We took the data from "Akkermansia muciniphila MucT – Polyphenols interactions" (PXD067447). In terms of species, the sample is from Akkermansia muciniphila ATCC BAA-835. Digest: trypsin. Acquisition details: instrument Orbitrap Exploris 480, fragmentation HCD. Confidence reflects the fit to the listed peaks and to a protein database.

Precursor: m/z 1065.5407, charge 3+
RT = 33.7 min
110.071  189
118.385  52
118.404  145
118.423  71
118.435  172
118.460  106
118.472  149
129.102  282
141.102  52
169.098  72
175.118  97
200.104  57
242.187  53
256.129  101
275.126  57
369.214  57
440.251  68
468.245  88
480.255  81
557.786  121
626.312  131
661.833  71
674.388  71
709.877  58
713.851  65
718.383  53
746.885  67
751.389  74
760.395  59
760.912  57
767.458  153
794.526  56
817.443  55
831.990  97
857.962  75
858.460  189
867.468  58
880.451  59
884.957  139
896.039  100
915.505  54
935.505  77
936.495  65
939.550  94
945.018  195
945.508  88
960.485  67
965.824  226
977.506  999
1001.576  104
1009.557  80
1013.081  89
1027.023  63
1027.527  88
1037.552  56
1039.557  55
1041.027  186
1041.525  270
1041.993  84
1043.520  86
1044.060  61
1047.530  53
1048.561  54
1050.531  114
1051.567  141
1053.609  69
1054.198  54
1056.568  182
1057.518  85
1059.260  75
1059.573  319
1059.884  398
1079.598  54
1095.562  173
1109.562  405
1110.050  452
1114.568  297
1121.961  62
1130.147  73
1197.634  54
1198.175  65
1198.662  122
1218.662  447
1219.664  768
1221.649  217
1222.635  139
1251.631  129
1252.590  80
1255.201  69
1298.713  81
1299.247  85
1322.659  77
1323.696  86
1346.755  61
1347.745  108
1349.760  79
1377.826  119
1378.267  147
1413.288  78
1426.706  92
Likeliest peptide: LADGREAVNLASNDYLGLAHHPSLAEAFSR - 90%
PTMs: none; Elemental formula: C139H216N42O45; Calculated mass: 3193.5905 Da; Cleavages seen: 13 of 29; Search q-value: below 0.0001; Taxon: Akkermansia muciniphila; Measured neutral mass: 3193.600 Da
Peaks accounted for:
175.12  y1 +R
480.26  y4 +AFS
880.45  y8
977.51  y9 +P
1114.57  y10 +H
557.79  y10^2
1251.63  y11 +H
626.31  y11^2
1322.66  y12 +A
661.83  y12^2
718.38  y13^2 +L
746.89  y14^2 +G
884.96  y16^2 +YL
965.82  y27^3
1039.56  b10
1197.63  b12 +AS
1426.71  b14 +ND
713.85  b14^2
1041.03  b20^2
1109.56  b21^2 +H
960.49  y9-17
369.21  internal-PSLA
110.07  Imm-H
1041.53  b20^2 isotope